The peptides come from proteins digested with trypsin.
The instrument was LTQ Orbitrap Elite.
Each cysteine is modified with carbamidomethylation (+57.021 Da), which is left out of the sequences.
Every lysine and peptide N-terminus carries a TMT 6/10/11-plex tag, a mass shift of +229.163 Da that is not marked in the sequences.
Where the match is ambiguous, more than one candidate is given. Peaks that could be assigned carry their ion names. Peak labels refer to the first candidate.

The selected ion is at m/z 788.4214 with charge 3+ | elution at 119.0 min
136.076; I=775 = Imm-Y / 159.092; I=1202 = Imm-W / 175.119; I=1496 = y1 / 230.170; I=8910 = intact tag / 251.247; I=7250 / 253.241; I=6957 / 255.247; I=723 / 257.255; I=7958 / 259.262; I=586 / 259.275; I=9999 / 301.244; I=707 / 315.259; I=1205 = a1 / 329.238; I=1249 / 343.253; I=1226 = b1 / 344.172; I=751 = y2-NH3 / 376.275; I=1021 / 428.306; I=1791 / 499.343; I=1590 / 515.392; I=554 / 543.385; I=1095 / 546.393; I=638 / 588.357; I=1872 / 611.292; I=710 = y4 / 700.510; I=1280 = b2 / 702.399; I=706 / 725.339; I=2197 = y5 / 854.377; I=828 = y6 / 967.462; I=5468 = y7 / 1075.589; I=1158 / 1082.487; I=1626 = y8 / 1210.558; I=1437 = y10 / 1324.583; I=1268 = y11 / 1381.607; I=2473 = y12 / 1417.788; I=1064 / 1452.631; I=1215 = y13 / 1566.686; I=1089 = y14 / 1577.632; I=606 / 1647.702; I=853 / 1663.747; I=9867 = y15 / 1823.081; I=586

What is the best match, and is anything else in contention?
* LKPNAGNGADLENYSWR (confidence 99%)